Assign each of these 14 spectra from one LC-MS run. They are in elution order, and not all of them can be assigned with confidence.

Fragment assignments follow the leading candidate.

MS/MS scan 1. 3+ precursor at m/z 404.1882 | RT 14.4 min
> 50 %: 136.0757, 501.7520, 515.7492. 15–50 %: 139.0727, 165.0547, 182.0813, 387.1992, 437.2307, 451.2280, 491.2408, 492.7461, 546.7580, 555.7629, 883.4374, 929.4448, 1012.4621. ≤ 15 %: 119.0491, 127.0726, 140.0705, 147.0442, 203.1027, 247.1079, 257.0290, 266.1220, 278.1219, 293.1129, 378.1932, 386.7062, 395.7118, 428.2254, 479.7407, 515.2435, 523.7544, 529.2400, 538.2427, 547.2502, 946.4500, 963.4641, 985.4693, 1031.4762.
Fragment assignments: none
Assignment: no peptide assigned

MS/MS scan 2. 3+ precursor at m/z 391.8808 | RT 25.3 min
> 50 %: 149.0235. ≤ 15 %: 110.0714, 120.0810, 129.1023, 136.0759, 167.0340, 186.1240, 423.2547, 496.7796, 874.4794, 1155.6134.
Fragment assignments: none
Assignment: no peptide assigned

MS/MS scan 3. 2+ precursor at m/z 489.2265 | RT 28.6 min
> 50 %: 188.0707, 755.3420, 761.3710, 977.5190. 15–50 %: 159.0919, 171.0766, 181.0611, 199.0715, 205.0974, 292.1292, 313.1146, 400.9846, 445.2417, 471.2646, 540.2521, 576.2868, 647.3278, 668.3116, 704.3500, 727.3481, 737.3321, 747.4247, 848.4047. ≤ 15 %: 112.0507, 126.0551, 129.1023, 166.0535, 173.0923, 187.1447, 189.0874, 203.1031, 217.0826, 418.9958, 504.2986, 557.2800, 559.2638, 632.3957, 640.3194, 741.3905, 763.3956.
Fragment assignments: y(1) +W 205.0974, y(2) +S 292.1292, y(4) +RQ 576.2868, y(5) +A 647.3278, y(6) +G 704.3500, y(7) +G 761.3710, y(8) +S 848.4047, b(2) +ES 217.0826, y(4)-NH3 559.2638, b(2)-H2O 199.0715, b(4)-H2O 313.1146, b(6)-H2O 540.2521, b(7)-H2O 668.3116, b(8)-H2O 755.3420, a(2) 189.0874, imm W 159.0919
Assignment: ESGGARQSW
Chance of being right: 0.99
Runners-up: none in contention
Taxon: Homo sapiens | Residues whose order the peaks leave open: R6-Q7

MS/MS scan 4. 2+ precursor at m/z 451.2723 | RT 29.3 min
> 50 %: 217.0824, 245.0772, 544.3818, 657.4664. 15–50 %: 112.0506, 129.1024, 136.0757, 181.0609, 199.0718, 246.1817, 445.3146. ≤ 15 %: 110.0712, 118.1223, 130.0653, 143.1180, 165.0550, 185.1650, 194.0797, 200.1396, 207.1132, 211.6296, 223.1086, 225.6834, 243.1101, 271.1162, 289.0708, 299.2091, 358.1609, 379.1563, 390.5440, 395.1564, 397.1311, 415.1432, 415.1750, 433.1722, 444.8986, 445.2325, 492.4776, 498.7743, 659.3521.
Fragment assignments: y(2) +VK 246.1817, y(4) +AK 445.3146, y(5) +V 544.3818, y(6) +L 657.4664, b(2) +DE 245.0772, b(3) +L 358.1609, y(1)-H2O 129.1024, a(2) 217.0824, AK internal 200.1396, VAK internal 299.2091
Assignment: DELVAKVK
Chance of being right: 0.80
Runners-up: none in contention

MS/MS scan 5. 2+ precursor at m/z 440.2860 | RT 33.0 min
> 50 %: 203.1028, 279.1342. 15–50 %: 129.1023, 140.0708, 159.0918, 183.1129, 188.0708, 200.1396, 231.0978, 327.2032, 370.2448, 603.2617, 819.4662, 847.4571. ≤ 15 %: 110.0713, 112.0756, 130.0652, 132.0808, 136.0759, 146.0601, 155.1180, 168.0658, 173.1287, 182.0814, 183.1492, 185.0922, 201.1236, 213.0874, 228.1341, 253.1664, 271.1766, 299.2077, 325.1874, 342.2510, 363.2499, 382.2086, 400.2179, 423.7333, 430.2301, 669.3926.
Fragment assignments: none
Assignment: none found

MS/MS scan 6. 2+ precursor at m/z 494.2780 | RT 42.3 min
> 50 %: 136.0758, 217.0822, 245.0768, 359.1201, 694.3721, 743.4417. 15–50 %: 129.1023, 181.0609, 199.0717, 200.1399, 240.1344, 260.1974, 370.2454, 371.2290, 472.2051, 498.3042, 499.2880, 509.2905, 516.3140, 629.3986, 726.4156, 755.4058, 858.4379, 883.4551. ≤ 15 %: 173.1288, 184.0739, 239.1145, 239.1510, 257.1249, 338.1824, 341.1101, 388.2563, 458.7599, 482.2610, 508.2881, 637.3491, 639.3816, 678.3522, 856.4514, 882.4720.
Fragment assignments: b(4) 498.3042, b(6) +EQ 755.4058, b(7) +T 856.4514, b(2)-H2O 239.1510, b(2)-NH3 240.1344
Assignment: KQQLEQTL
Chance of being right: 0.45
Runners-up: QKQLEQTL, 0.10
Looks chimeric with: DENIQQKL/2 at m/z 494.26, with b(2) 245.0768, y(2) 260.1974, b(3) 359.1201, y(3) 388.2563, b(4) 472.2051, y(4) 516.3140, y(5) 629.3986, y(6) 743.4417

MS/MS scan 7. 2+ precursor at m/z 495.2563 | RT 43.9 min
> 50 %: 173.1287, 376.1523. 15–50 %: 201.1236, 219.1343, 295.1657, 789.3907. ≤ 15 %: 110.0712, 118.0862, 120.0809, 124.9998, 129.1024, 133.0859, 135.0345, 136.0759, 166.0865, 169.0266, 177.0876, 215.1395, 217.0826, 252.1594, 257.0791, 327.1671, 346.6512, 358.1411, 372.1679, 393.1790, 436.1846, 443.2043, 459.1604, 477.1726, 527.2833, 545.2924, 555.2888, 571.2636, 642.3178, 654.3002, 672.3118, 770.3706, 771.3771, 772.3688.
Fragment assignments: y(1) +V 118.0862, y(2) +T 219.1343, y(5) +HAQ 555.2888, y(6) +S 642.3178, y(7) +F 789.3907, b(2) +TV 201.1236, b(7) 771.3771, y(7)-NH3 772.3688, a(2) 173.1287, FSH internal 372.1679, FSHA internal 443.2043, imm H 110.0712, imm F 120.0809
Assignment: TVFSHAQTV
Chance of being right: 0.95
Runners-up: none in contention
Residues whose order the peaks leave open: T1-V2, H5-Q7

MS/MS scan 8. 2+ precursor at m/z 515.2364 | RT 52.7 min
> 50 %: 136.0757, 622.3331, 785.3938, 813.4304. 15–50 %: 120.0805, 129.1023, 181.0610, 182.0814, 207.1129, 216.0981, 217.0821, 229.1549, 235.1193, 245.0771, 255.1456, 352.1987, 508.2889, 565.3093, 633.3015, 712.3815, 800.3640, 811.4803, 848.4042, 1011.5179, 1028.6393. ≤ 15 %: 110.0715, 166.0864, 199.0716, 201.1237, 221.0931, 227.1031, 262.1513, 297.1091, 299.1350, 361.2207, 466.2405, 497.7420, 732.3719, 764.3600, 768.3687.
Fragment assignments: y(2) +RS 262.1513, y(3) +V 361.2207, y(4) +F 508.2889, y(5) +N 622.3331, y(6) +Y 785.3938, b(2) +DE 245.0771, y(6)-NH3 768.3687, a(2) 217.0821, imm F 120.0805, imm Y 136.0757
Assignment: DEYNFVRS
Chance of being right: 0.95
Runners-up: none in contention
Taxon: Homo sapiens | Residues whose order the peaks leave open: D1-E2, R7-S8

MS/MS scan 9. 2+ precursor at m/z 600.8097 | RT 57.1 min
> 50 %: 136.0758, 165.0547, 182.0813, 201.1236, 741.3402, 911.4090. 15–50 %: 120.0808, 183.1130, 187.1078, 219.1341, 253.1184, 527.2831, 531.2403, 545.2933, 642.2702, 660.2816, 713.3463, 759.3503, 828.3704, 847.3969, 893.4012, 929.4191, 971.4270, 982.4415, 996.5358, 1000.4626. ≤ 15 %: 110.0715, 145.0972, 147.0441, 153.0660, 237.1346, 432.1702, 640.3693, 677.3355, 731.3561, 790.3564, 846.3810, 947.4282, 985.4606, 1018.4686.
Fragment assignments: none
Assignment: unassigned
Part of the spectrum fits: EVFM[Oxidation]HVSTAY/2 at m/z 600.27, with y(1) 182.0813, y(2) 253.1184, b(5) 660.2816, b(6) 759.3503, b(7) 846.3810, b(8) 947.4282, y(8) 971.4270, b(9) 1018.4686

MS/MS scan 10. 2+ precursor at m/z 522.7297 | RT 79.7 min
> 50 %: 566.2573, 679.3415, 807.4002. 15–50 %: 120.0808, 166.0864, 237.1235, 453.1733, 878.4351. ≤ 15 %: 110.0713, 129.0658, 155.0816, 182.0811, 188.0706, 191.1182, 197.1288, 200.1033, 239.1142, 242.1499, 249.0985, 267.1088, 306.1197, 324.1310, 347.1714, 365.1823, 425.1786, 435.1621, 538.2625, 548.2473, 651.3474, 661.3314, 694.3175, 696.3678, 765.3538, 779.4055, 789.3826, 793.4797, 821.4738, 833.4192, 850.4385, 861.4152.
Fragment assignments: none
Assignment: not identified
Part of the spectrum fits: HEGEILQAF/2 at m/z 522.26, with y(1) 166.0864, y(2) 237.1235, b(2) 267.1088, b(3) 324.1310, y(3) 365.1823, b(4) 453.1733, b(5) 566.2573, b(6) 679.3415, b(7) 807.4002, b(8) 878.4351

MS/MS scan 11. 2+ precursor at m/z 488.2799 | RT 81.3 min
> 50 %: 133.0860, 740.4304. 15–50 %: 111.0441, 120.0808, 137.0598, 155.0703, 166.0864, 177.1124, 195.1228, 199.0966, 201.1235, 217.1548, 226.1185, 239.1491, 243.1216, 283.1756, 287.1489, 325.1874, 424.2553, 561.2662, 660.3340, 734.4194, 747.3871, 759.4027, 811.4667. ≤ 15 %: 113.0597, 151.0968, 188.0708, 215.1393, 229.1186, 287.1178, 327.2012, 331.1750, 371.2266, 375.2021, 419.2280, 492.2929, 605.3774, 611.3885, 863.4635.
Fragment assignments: y(2) +VV 217.1548, b(5) 561.2662, b(6) +V 660.3340, b(7) +V 759.4027
Assignment: TAYPQVVVV
Chance of being right: 0.55
Runners-up: none in contention

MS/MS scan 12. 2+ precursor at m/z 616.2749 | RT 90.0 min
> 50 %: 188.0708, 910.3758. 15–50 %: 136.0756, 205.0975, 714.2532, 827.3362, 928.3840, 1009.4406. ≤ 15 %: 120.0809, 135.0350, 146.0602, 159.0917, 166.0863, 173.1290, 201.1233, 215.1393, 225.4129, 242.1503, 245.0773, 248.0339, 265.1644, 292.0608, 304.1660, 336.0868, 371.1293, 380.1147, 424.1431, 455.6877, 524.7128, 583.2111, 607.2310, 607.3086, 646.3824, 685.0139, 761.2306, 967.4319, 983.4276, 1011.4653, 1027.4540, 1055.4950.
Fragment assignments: y(1) +W 205.0975, y(2) +V 304.1660, b(5) 583.2111, b(6) +M 714.2532, b(7) +L 827.3362, b(8) +T 928.3840, b(9) +V 1027.4540, y(8)-H2O 1011.4653, b(8)-H2O 910.3758, b(8)-H2O(2+) 455.6877, b(9)-H2O 1009.4406, TV-CO internal 173.1290, TV internal 201.1233, LT internal 215.1393, imm W 159.0917
Assignment: DSNEHMLTVW
Chance of being right: 0.95
Runners-up: none in contention
Taxon: Homo sapiens | Residues whose order the peaks leave open: D1-H5

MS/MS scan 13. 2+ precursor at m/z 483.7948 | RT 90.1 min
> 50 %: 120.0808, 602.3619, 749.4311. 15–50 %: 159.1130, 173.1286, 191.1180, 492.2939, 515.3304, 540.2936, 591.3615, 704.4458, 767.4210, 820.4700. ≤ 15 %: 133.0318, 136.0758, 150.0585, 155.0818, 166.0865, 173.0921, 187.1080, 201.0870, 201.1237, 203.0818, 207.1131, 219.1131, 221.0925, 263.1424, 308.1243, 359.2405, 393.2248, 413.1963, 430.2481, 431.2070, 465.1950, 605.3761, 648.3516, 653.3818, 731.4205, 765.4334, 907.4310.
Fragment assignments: y(1) +M 150.0585, y(2) +I 263.1424, b(5) 492.2939, b(6) +V 591.3615, b(7) +I 704.4458
Assignment: VAAHLVIIM
Chance of being right: 0.85
Runners-up: none in contention
Taxon: Homo sapiens | Residues whose order the peaks leave open: V1-L5
Looks chimeric with: AENLFRAF/2 at m/z 484.25, with y(1) 166.0865, b(2) 201.0870, y(3) 393.2248, y(4) 540.2936, y(5) 653.3818, y(6) 767.4210

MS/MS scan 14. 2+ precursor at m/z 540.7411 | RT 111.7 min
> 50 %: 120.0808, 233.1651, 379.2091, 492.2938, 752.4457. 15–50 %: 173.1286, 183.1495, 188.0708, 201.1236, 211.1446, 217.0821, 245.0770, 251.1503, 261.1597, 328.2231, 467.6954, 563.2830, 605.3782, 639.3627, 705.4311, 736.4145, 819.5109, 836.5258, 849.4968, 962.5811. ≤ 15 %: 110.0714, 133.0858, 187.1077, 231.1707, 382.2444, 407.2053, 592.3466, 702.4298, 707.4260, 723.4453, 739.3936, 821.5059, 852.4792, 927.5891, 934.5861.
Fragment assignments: none
Assignment: unassigned

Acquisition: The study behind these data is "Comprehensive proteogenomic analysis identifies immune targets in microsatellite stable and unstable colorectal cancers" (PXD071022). Sample organism: Homo sapiens. Recorded for this sample: material: primary tumor tissue (large intestine); clinical group: colorectal adenocarcinoma; extract: HLA class I peptides (W6/32 immunoprecipitation). Undigested sample; no protease applied. Instrument = Orbitrap Ascend.